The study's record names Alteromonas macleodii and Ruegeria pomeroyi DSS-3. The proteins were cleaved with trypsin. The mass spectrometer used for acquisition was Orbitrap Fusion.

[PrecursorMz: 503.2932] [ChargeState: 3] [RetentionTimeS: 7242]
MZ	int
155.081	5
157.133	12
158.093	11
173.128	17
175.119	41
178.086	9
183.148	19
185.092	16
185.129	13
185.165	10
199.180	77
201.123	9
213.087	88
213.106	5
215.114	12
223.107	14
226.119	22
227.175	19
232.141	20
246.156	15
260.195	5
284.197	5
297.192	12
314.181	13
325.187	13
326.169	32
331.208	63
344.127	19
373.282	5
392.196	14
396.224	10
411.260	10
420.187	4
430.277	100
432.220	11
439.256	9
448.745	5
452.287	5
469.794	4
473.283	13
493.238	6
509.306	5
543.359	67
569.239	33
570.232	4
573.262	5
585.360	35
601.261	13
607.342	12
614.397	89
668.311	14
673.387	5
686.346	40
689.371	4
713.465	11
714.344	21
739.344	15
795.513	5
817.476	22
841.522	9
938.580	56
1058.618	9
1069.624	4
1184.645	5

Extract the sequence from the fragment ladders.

The precursor is at m/z 503.2932, its charge is 3+, and its neutral mass is 1506.858 Da.

y series (read from the C-terminus; start 19.018, water plus a proton):
y1 175.119: +156.101 = R
y2 232.141: +57.022 = G
y3 331.208: +99.067 = V
y4 430.277: +99.069 = V
y5 543.359: +113.082 = L/I
y6 614.397: +71.038 = A
y7 713.465: +99.068 = V
y? 841.522: +128.057 = a gap that may be Q, or A + G (this step gives no order)
y? 938.580: +97.058 = P
y? 1069.624: +131.044 = M
y? 1184.645: +115.021 = D
Interval from the last y ion to the full peptide (MH+): 323.22 = an unread stretch

From a start of one proton (1.007), the b ions read from the N-terminal end:
b2 227.175: +226.168 = a mass that would fit L/I + L/I
b4 439.256: +212.081 = a gap that may be D + P (this step gives no order)

From b 227.175, y 1184.645 and the neutral mass: 97.05 = P

These steps get as far as [226.168]PDMP[128.057]VALVVGR, leaving the gaps open. Read L as L or I.

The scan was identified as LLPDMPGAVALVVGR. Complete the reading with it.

226.168: LL, 226.168 by calculation
128.057: GA, 128.059 by calculation
Total: 1506.859 Da calculated, 1506.858 Da from the precursor.

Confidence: confident
Labelled peaks: 155.081 is internal PG; 157.133 is internal AL-CO; 158.093 is y1-NH3; 175.119 is y1; 185.092 is internal PD-CO; 185.129 is internal AL; 199.180 is a2; 213.087 is internal PD; 215.114 is y2-NH3; 226.119 is internal PGA; 227.175 is b2; 232.141 is y2; 284.197 is internal VAL; 314.181 is y3-NH3; 325.187 is internal PGAV; 326.169 is internal LPD; 331.208 is y3; 344.127 is internal PDM; 396.224 is internal PGAVA; 411.260 is a4; 430.277 is y4; 439.256 is b4; 469.794 is y10^2; 509.306 is internal PGAVAL; 543.359 is y5; 569.239 is internal PDMPGA; 614.397 is y6; 689.371 is y14-NH3^2; 713.465 is y7; 841.522 is y9; 938.580 is y10; 1069.624 is y11; 1184.645 is y12